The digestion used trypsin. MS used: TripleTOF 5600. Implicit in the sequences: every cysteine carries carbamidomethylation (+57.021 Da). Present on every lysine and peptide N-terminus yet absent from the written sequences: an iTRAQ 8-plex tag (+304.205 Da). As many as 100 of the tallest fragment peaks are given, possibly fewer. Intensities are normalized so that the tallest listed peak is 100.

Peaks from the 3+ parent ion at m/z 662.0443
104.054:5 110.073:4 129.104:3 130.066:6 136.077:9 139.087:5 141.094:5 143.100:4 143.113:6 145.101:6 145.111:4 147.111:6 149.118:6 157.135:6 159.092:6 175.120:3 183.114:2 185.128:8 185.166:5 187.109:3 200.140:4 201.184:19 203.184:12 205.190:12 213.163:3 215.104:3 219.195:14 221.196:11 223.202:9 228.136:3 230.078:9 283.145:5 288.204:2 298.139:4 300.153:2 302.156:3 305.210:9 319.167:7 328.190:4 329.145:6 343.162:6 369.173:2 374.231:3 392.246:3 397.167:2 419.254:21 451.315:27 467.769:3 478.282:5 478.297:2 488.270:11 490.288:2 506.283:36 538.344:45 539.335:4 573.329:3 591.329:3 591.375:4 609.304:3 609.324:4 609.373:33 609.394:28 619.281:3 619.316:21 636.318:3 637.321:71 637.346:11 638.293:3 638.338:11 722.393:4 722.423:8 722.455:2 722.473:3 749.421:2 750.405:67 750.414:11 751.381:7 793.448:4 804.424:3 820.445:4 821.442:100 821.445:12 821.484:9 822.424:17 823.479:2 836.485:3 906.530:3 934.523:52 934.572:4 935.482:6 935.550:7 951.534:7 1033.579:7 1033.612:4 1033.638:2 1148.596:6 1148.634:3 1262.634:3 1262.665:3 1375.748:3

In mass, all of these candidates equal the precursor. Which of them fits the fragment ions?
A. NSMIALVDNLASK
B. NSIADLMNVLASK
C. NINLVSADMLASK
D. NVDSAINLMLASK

Choose A, NSMIALVDNLASK.

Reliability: 0.99
Annotated peaks: 104.054 [imm. M], 305.210 [whole tag], 329.145 [internal VDN], 343.162 [internal DNL], 419.254 [b(1)], 451.315 [y(1)], 467.769 [y(6)-NH3++], 478.297 [a(2)], 488.270 [b(2)-H2O], 506.283 [b(2)], 538.344 [y(2)], 591.375 [y(3)-H2O], 609.324 [a(3)], 609.394 [y(3)], 619.316 [b(3)-H2O], 637.321 [b(3)], 722.473 [y(4)], 750.414 [b(4)], 793.448 [a(5)], 804.424 [b(5)-NH3], 821.445 [b(5)], 906.530 [a(6)], 934.523 [b(6)], 951.534 [y(6)], 1033.579 [y(7)-NH3], 1033.612 [b(7)], 1148.634 [b(8)], 1262.665 [b(9)], 1375.748 [b(10)]